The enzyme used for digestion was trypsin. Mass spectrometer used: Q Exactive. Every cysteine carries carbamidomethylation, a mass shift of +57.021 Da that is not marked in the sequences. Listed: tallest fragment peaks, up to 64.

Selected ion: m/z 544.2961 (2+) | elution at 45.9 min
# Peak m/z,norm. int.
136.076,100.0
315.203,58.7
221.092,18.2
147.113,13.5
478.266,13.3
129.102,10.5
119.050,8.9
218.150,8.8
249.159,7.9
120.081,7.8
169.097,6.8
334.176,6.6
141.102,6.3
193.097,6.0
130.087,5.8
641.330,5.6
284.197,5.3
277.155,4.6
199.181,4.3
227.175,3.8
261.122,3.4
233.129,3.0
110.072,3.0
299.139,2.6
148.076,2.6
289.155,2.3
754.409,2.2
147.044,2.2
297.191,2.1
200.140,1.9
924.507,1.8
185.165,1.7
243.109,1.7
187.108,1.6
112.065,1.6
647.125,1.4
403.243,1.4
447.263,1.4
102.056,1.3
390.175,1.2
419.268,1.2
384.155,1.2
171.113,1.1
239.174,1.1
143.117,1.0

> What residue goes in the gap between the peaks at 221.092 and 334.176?
The two peaks differ by 113.084; this matches leucine or isoleucine (L/I), residue mass 113.084.

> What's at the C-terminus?
Lysine, symbol K.

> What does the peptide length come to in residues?
Residue count: 9.

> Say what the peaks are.
y1: 147.113
y2: 218.150
y3: 315.203
y4: 478.266
y5: 641.330
y6: 754.409
b2: 221.092
b3: 334.176
b4: 447.263
y1-H2O: 129.102
y1-NH3: 130.087
y2-H2O: 200.140
y3-H2O: 297.191
a2: 193.097
a4: 419.268
internal PA-CO: 141.102
internal GL-CO: 143.117
internal PA: 169.097
internal GL: 171.113
internal LL-CO: 199.181
internal LL: 227.175
internal YP-CO: 233.129
internal LY-CO: 249.159
internal YP: 261.122
internal LY: 277.155
internal GLL: 284.197
imm. Y: 136.076

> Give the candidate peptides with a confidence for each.
YGLLYYPAK (confidence 0.99)